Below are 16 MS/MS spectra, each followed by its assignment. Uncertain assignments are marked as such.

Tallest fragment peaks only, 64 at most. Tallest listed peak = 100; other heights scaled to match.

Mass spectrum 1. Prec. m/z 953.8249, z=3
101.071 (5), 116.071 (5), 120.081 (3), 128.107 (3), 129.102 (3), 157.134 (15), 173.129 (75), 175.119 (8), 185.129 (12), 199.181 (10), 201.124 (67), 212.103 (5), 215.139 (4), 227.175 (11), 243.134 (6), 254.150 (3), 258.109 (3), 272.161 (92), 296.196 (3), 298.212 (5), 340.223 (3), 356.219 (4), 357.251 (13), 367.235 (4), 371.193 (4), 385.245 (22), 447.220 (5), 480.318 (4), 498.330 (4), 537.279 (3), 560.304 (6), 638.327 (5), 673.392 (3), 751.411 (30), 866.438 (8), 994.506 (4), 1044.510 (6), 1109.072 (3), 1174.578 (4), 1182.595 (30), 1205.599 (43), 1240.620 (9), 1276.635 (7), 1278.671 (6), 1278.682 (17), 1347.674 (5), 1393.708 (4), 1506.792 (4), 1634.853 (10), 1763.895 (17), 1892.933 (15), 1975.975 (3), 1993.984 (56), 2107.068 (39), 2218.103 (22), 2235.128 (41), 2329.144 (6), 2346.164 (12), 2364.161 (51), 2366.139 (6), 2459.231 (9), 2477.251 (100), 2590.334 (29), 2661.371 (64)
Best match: LLEPTFGGVNLE[+14.0157]DIAAPNC[+71.0371]FIIE[+14.0157]ER (10%) or LLEPTFGGVNLE[+14.0157]DIAAPNC[+71.0371]FIIEE[+14.0157]R (10%) or LLEPTFGGVNLED[+14.0157]IAAPNC[+71.0371]FIIE[+14.0157]ER (5%) or LLEPTFGGVNLED[+14.0157]IAAPNC[+71.0371]FIIEE[+14.0157]R (5%)
Measured neutral mass: 2858.453 Da
Ion assignments for the leading candidate: 120.081 = imm. F, 175.119 = y1, 199.181 = a2, 227.175 = b2, 356.219 = b3, 447.220 = y3, 560.304 = y4, 673.392 = y5, 994.506 = y7, 1205.599 = y9, 1276.635 = y10, 1347.674 = y11

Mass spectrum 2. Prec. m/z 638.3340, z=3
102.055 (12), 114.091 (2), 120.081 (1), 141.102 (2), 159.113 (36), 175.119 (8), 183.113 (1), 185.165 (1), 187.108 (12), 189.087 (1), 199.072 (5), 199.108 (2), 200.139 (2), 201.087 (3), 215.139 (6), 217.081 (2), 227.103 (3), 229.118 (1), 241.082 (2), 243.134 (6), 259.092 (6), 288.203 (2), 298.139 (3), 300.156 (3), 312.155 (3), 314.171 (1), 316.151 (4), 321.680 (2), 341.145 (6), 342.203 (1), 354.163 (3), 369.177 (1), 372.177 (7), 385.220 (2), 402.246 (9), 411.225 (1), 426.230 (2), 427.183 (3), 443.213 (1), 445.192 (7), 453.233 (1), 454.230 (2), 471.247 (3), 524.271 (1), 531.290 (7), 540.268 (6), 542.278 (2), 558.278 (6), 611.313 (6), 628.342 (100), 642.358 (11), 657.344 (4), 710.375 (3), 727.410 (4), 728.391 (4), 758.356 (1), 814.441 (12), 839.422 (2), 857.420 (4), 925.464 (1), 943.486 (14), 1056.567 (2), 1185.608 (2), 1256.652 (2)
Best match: no peptide assigned
Measured neutral mass: 1911.980 Da

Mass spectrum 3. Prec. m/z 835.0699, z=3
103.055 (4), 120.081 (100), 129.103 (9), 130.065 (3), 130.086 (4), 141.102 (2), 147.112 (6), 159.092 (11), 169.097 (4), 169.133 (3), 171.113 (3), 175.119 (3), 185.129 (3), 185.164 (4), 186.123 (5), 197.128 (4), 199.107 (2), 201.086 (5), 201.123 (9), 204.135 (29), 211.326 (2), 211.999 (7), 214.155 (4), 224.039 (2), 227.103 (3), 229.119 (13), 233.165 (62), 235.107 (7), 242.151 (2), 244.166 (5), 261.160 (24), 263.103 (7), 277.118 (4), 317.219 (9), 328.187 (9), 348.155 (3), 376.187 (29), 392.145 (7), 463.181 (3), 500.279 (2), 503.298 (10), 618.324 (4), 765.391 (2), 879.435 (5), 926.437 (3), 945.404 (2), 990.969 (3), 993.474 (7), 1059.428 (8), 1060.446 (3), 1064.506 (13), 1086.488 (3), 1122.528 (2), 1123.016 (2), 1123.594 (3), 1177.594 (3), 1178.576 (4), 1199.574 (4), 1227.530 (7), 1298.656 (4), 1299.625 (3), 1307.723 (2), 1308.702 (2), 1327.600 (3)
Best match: FLDFEAAENPAVIANNFDWIGK, carrying a sodium ion in place of a proton (+21.982 Da) at an undetermined site (90%)
Measured neutral mass: 2502.188 Da
Ion assignments: 120.081 = imm. F, 129.103 = y1-H2O, 130.086 = y1-NH3, 141.102 = internal PA-CO, 147.112 = y1, 159.092 = imm. W, 169.097 = internal PA, 171.113 = internal AV, 185.129 = internal IA, 186.123 = y2-H2O, 201.086 = internal EA, 201.123 = internal LD-CO, 204.135 = y2, 229.119 = internal LD, 233.165 = a2, 235.107 = internal DF-CO, 261.160 = b2, 263.103 = internal DF, 277.118 = internal FE, 317.219 = y3, 348.155 = internal FEA, 376.187 = b3, 392.145 = internal DFE, 463.181 = internal DFEA, 503.298 = y4, 618.324 = y5, 765.391 = y6, 879.435 = y7, 926.437 = y17²⁺, 945.404 = b8, 990.969 = y18²⁺, 993.474 = y8, 1059.428 = b9, 1064.506 = y9, 1177.594 = y10, 1178.576 = y21²⁺, 1227.530 = b11

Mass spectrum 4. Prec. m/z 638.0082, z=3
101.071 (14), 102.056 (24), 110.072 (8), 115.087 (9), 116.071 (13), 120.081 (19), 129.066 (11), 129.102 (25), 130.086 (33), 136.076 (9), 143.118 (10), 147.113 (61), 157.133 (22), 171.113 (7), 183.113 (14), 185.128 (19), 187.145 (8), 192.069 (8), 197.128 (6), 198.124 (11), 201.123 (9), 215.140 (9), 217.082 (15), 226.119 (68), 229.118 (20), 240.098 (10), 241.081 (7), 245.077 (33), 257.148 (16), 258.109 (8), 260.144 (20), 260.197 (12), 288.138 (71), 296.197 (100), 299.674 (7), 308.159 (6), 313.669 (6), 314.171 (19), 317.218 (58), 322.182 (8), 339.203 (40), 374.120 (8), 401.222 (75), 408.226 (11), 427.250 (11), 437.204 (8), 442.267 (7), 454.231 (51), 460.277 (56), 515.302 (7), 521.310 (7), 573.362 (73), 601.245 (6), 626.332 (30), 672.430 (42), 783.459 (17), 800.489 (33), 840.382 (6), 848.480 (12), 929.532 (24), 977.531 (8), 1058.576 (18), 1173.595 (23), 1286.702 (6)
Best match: LC[+71.0371]IPQIDEEQVLE[+14.0157]GLK (40%)
Measured neutral mass: 1911.003 Da
Ion assignments: 101.071 = imm. Q, 102.056 = imm. E, 129.102 = y1-H2O, 130.086 = y1-NH3, 143.118 = internal GL-CO, 147.113 = y1, 171.113 = internal GL, 198.124 = internal PQ-CO, 201.123 = internal ID-CO, 217.082 = internal DE-CO, 226.119 = internal PQ, 229.118 = internal ID, 240.098 = internal EQ-H2O, 245.077 = internal DE, 257.148 = internal LE[+14.0157], 258.109 = internal EQ, 260.144 = a2, 260.197 = y2, 288.138 = b2, 314.171 = internal LE[+14.0157]G, 317.218 = y3, 339.203 = internal IPQ, 374.120 = internal DEE, 401.222 = b3, 442.267 = y4-H2O, 454.231 = internal PQID, 460.277 = y4, 573.362 = y5, 626.332 = b5, 672.430 = y6, 783.459 = y7-NH3, 800.489 = y7, 929.532 = y8, 1058.576 = y9, 1173.595 = y10

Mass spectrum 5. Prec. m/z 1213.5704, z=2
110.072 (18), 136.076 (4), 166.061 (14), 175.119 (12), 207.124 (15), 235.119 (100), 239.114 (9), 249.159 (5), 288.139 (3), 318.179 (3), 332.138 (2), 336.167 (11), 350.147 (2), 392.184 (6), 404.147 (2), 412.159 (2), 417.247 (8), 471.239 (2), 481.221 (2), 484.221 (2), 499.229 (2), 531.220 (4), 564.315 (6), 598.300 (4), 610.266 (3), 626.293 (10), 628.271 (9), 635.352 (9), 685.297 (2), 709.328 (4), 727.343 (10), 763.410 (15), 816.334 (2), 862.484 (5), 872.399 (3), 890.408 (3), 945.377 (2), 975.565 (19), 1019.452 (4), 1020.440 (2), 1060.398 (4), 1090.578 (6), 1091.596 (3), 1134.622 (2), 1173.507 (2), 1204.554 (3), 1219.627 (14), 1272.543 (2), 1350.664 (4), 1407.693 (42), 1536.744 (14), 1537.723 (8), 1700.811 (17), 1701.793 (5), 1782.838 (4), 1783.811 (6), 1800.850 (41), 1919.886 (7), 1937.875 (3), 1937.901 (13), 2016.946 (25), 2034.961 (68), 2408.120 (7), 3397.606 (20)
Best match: IYDPHTYEGMEDLVQAFVE[Methyl]R (90%)
Molecular formula: C109H160N26O35S
Measured neutral mass: 2425.126 Da
Residues the ladder does not order: I1-D3
Ion assignments: 110.072 = imm. H, 136.076 = imm. Y, 175.119 = y1, 207.124 = internal PH-CO, 235.119 = internal PH, 239.114 = internal HT, 249.159 = a2, 318.179 = y2, 336.167 = internal PHT, 350.147 = internal DPH, 392.184 = b3, 417.247 = y3, 499.229 = internal PHTY, 531.220 = internal HTYE, 564.315 = y4, 598.300 = a5, 626.293 = b5, 628.271 = internal PHTYE, 635.352 = y5, 685.297 = internal PHTYEG, 709.328 = b6-H2O, 727.343 = b6, 763.410 = y6, 862.484 = y7, 872.399 = b7-H2O, 890.408 = b7, 975.565 = y8, 1019.452 = b8, 1090.578 = y9, 1204.554 = precursor-H2O²⁺, 1219.627 = y10, 1350.664 = y11, 1407.693 = y12, 1536.744 = y13, 1782.838 = y15-H2O, 1783.811 = y15-NH3, 1800.850 = y15, 1919.886 = y16-H2O, 1937.901 = y16, 2016.946 = y17-H2O, 2034.961 = y17

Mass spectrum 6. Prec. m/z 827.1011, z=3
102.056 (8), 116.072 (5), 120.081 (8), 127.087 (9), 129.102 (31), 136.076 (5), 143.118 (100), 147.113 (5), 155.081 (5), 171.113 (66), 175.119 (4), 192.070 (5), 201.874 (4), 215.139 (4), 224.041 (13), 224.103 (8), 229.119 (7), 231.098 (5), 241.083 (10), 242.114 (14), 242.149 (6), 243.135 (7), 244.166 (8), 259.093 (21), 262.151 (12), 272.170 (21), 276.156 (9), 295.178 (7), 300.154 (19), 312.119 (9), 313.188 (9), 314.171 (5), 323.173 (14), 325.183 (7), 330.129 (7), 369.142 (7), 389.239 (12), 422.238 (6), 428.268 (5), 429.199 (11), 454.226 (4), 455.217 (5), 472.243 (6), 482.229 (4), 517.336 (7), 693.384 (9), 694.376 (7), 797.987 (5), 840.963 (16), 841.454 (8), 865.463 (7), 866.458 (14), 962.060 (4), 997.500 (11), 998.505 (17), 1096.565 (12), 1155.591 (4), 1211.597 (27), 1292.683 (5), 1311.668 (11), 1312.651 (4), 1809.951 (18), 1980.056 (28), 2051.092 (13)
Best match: no peptide assigned
Measured neutral mass: 2478.281 Da

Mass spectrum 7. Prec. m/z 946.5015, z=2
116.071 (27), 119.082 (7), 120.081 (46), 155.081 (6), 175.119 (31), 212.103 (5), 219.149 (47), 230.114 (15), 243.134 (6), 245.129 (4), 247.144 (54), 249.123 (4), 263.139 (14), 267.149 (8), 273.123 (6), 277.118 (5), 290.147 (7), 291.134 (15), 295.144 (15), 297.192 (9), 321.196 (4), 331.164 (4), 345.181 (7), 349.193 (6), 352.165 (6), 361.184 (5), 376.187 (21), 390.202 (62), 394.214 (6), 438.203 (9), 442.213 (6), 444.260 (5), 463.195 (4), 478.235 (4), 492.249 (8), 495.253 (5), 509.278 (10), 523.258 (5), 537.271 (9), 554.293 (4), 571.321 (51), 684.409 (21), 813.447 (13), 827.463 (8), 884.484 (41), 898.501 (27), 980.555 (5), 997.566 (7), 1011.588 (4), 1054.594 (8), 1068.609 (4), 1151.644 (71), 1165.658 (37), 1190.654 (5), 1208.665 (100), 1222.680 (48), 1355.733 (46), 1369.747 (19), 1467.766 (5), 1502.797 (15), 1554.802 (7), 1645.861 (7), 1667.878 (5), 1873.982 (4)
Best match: FVE[Methyl]FFGPGIAELPLADR (90%)
Molecular formula: C91H134N20O24
Measured neutral mass: 1890.988 Da
Residues the ladder does not order: F1-V2, P13-L14
Ion assignments: 120.081 = imm. F, 155.081 = internal GP, 175.119 = y1, 212.103 = internal GPG, 219.149 = a2, 243.134 = internal VE[Methyl], 247.144 = b2, 263.139 = internal E[Methyl]F-CO, 267.149 = internal FF-CO, 273.123 = y2-NH3, 290.147 = y2, 291.134 = internal E[Methyl]F, 295.144 = internal FF, 352.165 = internal FFG, 361.184 = y3, 390.202 = b3, 438.203 = internal E[Methyl]FF, 509.278 = a4, 537.271 = b4, 554.293 = y5-NH3, 571.321 = y5, 684.409 = y6, 813.447 = y7, 884.484 = y8, 997.566 = y9, 1054.594 = y10, 1151.644 = y11, 1190.654 = y12-H2O, 1208.665 = y12, 1355.733 = y13, 1502.797 = y14, 1645.861 = y15

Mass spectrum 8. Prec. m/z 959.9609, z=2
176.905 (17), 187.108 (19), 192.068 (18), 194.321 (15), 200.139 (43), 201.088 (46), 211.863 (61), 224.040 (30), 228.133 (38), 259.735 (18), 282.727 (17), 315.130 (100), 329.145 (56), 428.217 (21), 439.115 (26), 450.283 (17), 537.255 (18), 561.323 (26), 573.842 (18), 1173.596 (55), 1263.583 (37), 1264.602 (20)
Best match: not identified
Measured neutral mass: 1917.907 Da

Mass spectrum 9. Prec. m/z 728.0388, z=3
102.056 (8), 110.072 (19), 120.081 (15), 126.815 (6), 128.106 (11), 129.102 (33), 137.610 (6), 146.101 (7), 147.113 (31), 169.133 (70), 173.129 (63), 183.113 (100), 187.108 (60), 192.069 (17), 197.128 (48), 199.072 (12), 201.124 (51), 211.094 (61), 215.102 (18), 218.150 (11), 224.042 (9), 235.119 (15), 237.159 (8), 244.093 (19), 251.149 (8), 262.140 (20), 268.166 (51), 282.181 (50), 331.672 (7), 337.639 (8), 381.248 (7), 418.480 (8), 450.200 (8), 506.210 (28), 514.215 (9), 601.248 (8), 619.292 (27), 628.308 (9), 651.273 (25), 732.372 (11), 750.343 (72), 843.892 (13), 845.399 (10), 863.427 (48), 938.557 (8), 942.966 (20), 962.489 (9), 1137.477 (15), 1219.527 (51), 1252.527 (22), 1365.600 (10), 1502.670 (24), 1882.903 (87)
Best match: VTVPVAIHLDHGSSFE[+14.0157]SC[+71.0371]AK (20%) or VTVPVAIHLD[+14.0157]HGSSFESC[+71.0371]AK (15%)
Measured neutral mass: 2181.095 Da
Ion assignments for the leading candidate: 110.072 = imm. H, 120.081 = imm. F, 129.102 = y1-H2O, 147.113 = y1, 173.129 = a2, 183.113 = b2-H2O, 201.124 = b2, 218.150 = y2, 268.166 = internal PVA, 282.181 = b3-H2O, 381.248 = internal PVAI, 628.308 = y17³⁺, 843.892 = y15²⁺, 1252.527 = y11, 1365.600 = y12, 1502.670 = y13, 1882.903 = y17

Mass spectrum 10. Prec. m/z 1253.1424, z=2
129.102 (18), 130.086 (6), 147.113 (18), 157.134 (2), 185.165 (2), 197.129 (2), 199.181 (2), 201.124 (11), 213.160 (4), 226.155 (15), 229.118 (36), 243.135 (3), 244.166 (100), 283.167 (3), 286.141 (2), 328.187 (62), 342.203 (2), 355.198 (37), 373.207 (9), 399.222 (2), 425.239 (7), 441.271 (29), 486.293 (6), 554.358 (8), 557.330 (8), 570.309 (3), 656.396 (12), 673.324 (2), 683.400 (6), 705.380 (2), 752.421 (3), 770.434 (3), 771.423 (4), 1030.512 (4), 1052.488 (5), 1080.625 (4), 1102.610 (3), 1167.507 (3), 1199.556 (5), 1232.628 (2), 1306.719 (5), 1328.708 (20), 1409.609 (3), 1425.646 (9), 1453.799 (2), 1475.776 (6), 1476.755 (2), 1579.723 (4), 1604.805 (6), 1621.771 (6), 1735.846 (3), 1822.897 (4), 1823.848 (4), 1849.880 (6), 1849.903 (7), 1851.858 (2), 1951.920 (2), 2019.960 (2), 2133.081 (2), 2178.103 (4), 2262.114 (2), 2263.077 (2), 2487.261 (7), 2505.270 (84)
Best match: DLVILESMEFPEPVIDVAIEPK plus a sodium ion in place of a proton (+21.982 Da), site not determined (90%)
Measured neutral mass: 2504.270 Da
Ion assignments: 129.102 = y1-H2O, 130.086 = y1-NH3, 147.113 = y1, 185.165 = internal LV-CO, 197.129 = internal PV, 201.124 = a2, 213.160 = internal LV, 226.155 = y2-H2O, 229.118 = b2, 243.135 = internal LE, 244.166 = y2, 286.141 = internal DVA, 328.187 = b3, 355.198 = y3-H2O, 373.207 = y3, 399.222 = internal IDVA, 425.239 = internal PVID, 441.271 = b4, 486.293 = y4, 554.358 = b5, 557.330 = y5, 656.396 = y6, 683.400 = b6, 752.421 = b7-H2O, 770.434 = b7, 771.423 = y7, 1030.512 = b9, 1080.625 = y10, 1328.708 = y12, 1425.646 = b12, 1475.776 = y13, 1604.805 = y14, 1621.771 = b14, 1735.846 = y15, 1822.897 = y16, 1849.880 = b16, 1951.920 = y17, 2133.081 = b19, 2178.103 = y19, 2262.114 = b20, 2505.270 = precursor

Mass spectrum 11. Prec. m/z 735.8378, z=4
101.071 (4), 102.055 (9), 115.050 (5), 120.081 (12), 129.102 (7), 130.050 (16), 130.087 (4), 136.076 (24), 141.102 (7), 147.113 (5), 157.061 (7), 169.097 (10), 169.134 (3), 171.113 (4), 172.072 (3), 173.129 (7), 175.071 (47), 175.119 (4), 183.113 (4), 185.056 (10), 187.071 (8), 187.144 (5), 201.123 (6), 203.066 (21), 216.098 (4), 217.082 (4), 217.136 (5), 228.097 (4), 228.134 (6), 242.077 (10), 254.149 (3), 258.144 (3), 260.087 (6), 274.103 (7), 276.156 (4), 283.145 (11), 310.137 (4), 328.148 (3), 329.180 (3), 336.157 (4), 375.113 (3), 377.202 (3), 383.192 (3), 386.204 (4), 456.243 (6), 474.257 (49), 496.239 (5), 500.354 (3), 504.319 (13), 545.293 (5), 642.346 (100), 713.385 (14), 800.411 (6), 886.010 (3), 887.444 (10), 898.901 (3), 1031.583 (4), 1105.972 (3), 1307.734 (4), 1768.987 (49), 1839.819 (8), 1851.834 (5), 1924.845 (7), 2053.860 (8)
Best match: DSGDTVQVGEIIGTISEGAGESSAPAPTEK plus a calcium ion in place of two protons (+37.947 Da), site not determined (40%)
Measured neutral mass: 2939.322 Da
Ion assignments: 101.071 = imm. Q, 102.055 = imm. E, 129.102 = y1-H2O, 130.087 = y1-NH3, 141.102 = internal AP-CO, 147.113 = y1, 169.097 = internal AP, 171.113 = internal IG, 173.129 = internal TV-CO, 175.071 = a2, 183.113 = internal TV-H2O, 185.056 = b2-H2O, 187.071 = internal GE, 201.123 = internal TV, 203.066 = b2, 217.082 = internal DT, 228.134 = internal VQ, 242.077 = b3-H2O, 258.144 = y2-H2O, 260.087 = b3, 274.103 = internal GDT, 276.156 = y2, 310.137 = internal PTE-H2O, 328.148 = internal PTE, 329.180 = internal TVQ, 375.113 = b4, 377.202 = y3, 456.243 = y4-H2O, 474.257 = y4, 496.239 = internal PAPTE, 545.293 = y5, 642.346 = y6, 713.385 = y7, 800.411 = y8, 887.444 = y9, 1839.819 = y19, 1924.845 = b20

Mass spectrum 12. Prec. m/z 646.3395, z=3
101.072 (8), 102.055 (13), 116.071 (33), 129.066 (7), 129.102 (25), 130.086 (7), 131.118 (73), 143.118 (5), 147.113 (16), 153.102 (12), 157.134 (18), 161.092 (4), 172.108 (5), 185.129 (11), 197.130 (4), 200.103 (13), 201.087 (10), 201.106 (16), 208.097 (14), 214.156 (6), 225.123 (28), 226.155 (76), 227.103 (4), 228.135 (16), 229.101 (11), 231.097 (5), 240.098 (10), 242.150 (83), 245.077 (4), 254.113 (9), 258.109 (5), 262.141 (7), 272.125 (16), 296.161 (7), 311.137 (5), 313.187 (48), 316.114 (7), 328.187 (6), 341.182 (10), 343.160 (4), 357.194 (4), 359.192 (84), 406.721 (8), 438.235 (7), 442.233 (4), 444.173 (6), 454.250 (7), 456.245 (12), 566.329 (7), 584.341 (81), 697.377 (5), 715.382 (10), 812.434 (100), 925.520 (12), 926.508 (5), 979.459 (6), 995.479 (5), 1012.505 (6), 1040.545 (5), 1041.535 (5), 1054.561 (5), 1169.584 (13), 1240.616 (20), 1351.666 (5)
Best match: LQALE[Methyl]QAEDLPMPKPDK (85%)
Molecular formula: C85H141N21O28S
Measured neutral mass: 1935.997 Da
Residues the ladder does not order: L1-Q2, L4-Q6, P13-K14
Ion assignments: 101.072 = imm. Q, 102.055 = imm. E, 129.102 = y1-H2O, 130.086 = y1-NH3, 147.113 = y1, 157.134 = internal AL-CO, 172.108 = internal QA-CO, 185.129 = internal AL, 200.103 = internal QA, 201.087 = internal AE, 201.106 = internal PM-CO, 214.156 = a2, 225.123 = b2-NH3, 226.155 = internal PK, 229.101 = internal PM, 242.150 = b2, 245.077 = internal ED, 254.113 = internal E[Methyl]Q-H2O, 262.141 = y2, 272.125 = internal E[Methyl]Q, 296.161 = b3-NH3, 313.187 = b3, 316.114 = internal AED, 328.187 = internal ALE[Methyl], 341.182 = y3-H2O, 343.160 = internal E[Methyl]QA, 357.194 = internal MPK, 359.192 = y3, 406.721 = y7²⁺, 438.235 = internal PKPD, 444.173 = internal QAED, 454.250 = internal PMPK, 456.245 = internal QALE[Methyl], 566.329 = y5-H2O, 584.341 = y5, 715.382 = y6, 812.434 = y7, 925.520 = y8, 995.479 = b9-NH3, 1012.505 = b9, 1040.545 = y9, 1169.584 = y10, 1240.616 = y11, 1351.666 = y12-NH3

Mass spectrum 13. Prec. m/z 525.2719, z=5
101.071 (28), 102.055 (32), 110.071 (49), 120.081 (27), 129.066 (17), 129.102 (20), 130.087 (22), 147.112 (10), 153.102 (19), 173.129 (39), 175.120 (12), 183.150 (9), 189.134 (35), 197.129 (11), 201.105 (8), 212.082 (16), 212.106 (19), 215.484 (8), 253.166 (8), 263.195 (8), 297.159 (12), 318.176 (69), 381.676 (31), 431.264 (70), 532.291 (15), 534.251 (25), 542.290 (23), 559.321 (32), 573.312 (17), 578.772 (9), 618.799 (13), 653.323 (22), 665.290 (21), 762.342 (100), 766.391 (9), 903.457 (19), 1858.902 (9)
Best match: LRFDFSHFGQVTKEELEQIE[Methyl]R (35%) or LRFDFSHFGQVTKEELEQIER[Methyl] (5%)
Measured neutral mass: 2621.323 Da
Ion assignments for the leading candidate: 101.071 = imm. Q, 102.055 = imm. E, 110.071 = imm. H, 120.081 = imm. F, 175.120 = y1, 253.166 = b2-NH3, 318.176 = y2, 431.264 = y3, 532.291 = b4, 542.290 = y4-NH3, 559.321 = y4, 766.391 = b6, 903.457 = b7

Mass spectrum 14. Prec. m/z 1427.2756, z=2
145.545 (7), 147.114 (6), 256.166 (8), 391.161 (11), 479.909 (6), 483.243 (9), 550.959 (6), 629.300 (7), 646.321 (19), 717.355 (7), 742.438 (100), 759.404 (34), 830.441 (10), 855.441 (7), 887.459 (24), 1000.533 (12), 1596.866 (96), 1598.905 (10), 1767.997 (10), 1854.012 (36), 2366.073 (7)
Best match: AALFDQLAGISGIPILLDTSDPE[Methyl]EIIK (20%) or AALFDQLAGISGIPILLDTSDPEE[Methyl]IIK (20%)
Measured neutral mass: 2852.537 Da
Ion assignments for the leading candidate: 147.114 = y1, 256.166 = b3, 391.161 = internal FDQ, 483.243 = internal PE[Methyl]EI, 629.300 = b6-NH3, 646.321 = b6, 742.438 = y6, 759.404 = b7, 830.441 = b8, 887.459 = b9, 1000.533 = b10, 1596.866 = y14, 1854.012 = y17

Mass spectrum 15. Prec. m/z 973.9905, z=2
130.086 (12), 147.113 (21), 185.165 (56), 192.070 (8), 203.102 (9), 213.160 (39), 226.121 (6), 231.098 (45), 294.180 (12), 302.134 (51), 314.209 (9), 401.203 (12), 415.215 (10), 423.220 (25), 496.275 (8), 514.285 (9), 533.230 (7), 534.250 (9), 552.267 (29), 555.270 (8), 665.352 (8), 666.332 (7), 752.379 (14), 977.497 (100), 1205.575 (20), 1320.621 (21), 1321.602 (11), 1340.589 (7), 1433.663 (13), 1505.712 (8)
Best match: no confident match
Measured neutral mass: 1945.966 Da

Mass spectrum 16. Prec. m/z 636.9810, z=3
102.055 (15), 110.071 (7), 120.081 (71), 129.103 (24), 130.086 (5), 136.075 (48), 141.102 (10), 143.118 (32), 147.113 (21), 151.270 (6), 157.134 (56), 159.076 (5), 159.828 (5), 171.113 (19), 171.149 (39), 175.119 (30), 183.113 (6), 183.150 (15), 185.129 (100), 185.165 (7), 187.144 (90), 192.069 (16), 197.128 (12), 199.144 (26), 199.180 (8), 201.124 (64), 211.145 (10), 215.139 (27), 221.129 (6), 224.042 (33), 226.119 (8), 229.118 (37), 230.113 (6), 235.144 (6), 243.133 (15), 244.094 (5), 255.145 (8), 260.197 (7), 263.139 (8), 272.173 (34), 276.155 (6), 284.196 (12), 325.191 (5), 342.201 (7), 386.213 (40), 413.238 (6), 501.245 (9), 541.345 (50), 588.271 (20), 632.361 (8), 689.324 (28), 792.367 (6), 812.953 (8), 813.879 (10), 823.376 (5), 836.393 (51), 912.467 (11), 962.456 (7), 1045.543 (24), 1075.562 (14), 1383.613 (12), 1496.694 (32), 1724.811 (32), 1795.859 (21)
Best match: IAVELADEPIFTSDNPR plus a sodium ion in place of a proton (+21.982 Da), site not determined (90%)
Measured neutral mass: 1907.921 Da
Ion assignments: 102.055 = imm. E, 120.081 = imm. F, 143.118 = internal AV-CO, 157.134 = a2, 171.113 = internal AV, 175.119 = y1, 183.150 = internal PI-CO, 185.129 = b2, 201.124 = internal VE-CO, 211.145 = internal PI, 215.139 = internal EL-CO, 229.118 = internal VE, 243.133 = internal EL, 255.145 = y2-NH3, 272.173 = y2, 284.196 = b3, 342.201 = internal VEL, 386.213 = y3, 413.238 = b4, 501.245 = y4, 588.271 = y5, 689.324 = y6, 836.393 = y7, 1383.613 = y12, 1496.694 = y13, 1724.811 = y15, 1795.859 = y16

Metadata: Biological source: Bacillus subtilis subsp. subtilis str. 168. Proteolysis: trypsin. Instrument: Q Exactive.